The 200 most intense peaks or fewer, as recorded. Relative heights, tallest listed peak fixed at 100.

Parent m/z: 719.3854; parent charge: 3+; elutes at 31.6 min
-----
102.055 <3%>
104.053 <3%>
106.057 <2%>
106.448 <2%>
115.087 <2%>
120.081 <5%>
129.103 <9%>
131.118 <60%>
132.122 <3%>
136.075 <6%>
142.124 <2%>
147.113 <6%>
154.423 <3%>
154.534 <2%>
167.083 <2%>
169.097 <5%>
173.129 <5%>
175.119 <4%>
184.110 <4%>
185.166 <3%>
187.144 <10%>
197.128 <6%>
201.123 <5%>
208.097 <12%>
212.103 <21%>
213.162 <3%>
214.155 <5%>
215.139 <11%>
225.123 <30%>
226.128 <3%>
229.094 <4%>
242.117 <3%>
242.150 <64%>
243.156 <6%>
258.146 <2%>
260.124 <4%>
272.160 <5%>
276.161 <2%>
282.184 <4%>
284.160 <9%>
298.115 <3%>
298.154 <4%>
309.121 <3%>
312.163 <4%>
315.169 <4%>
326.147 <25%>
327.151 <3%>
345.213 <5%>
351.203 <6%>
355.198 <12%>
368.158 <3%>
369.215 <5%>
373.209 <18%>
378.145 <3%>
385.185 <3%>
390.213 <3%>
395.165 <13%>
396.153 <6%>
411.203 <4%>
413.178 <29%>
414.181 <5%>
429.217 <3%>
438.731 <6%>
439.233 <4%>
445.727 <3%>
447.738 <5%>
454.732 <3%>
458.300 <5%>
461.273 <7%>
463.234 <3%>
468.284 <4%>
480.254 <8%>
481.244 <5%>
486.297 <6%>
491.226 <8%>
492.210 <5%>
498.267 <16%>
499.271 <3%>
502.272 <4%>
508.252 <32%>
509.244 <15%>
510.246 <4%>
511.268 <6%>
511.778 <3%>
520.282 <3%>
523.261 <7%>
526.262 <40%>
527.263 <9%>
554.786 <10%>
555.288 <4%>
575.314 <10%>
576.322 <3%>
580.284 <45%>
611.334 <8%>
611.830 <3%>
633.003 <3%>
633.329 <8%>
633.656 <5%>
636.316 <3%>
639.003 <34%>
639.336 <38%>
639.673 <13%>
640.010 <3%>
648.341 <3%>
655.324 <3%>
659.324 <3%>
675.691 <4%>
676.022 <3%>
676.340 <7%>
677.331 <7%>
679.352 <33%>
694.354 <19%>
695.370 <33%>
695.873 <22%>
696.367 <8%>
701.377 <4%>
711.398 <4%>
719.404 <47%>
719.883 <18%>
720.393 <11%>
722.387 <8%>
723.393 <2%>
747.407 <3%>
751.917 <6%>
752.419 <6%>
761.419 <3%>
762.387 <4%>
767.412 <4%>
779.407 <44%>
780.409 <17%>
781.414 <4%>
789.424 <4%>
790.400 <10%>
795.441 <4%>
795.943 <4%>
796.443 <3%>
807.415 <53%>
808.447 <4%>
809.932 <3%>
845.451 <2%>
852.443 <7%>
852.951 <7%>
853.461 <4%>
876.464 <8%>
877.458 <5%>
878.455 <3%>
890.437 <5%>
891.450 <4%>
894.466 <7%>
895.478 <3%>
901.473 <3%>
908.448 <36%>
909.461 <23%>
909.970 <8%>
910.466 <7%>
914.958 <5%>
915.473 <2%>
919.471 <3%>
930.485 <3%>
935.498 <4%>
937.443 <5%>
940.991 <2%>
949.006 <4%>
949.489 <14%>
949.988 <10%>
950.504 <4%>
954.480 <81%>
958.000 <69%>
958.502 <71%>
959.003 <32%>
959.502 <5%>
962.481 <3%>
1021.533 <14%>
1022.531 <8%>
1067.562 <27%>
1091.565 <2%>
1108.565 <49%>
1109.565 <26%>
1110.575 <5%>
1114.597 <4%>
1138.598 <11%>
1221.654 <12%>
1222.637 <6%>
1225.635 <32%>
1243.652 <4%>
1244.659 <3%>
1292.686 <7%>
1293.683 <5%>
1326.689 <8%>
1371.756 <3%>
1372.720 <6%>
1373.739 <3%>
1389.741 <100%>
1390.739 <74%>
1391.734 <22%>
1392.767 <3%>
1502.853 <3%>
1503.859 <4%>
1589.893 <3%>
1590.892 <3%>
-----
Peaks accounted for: y1 147.113, y2 276.161, y4 461.273, y5 575.314, y6 722.387, y7 779.407, y8 908.448, y8++ 454.732, y9 1021.533, y9++ 511.268, y10 1108.565, y10++ 554.786, y11 1221.654, y11++ 611.334, y12 1292.686, y13 1389.741, y13++ 695.370, y14++ 751.917, y15++ 795.441, y16++ 852.443, y18++ 958.000, y18+++ 639.003, b2 242.150, b7 767.412, b9 935.498, b18++ 940.991, y1-H2O 129.103, y2-H2O 258.146, y7-NH3 762.387, y8-H2O 890.437, y8-H2O++ 445.727, y9-H2O++ 502.272, y13-NH3 1372.720, y18-H2O++ 949.006, y18-NH3++ 949.489, b2-NH3 225.123, b6-H2O 636.316, a2 214.155, int(AIS) 272.160, int(LPA) 282.184, int(NSL) 315.169, int(PNN) 326.147, int(SLPA) 369.215, int(PNNS) 413.178, int(PNNSL) 526.262, immonium E 102.055, immonium F 120.081, b2-NH3 iso1 226.128, b2 iso1 243.156, int(PNN) iso1 327.151, int(PNNS) iso1 414.181, int(PNNSL) iso1 527.263, y10++ iso1 555.288, y5 iso1 576.322, y11++ iso1 611.830, y18+++ iso1 639.336, y18+++ iso2 639.673, y18+++ iso3 640.010, y13++ iso1 695.873, y6 iso1 723.393, y14++ iso1 752.419, y7 iso1 780.409, y7 iso2 781.414, y15++ iso1 795.943, y15++ iso2 796.443, y16++ iso1 852.951, y18-NH3++ iso1 949.988, y18++ iso1 958.502, y18++ iso2 959.003, y18++ iso3 959.502, y9 iso1 1022.531, y10 iso1 1109.565, y10 iso2 1110.575, y12 iso1 1293.683, y13 iso1 1390.739, y13 iso2 1391.734
Best candidate: LQPNNSLPAISLEGFNGKEK
Confidence in the match: secure, 99%
Chemical formula: C95H154N26O31 | Share of listed intensity explained: 53% | Protein: Transaldolase (Celly_2666, F0R9Y8) | Location: 333-352 | Neutral mass: 2155.134 Da

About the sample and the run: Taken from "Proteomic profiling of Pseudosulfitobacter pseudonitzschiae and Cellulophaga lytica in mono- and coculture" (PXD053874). Organisms in this study: Cellulophaga lytica and Pseudosulfitobacter pseudonitzschiae. Sample conditions: material: cells from agar colonies; medium: RMAR agar (1.2% agar). Protein digestion was performed with trypsin. For these measurements the instrument was Orbitrap Exploris 480 and fragmentation was done by HCD.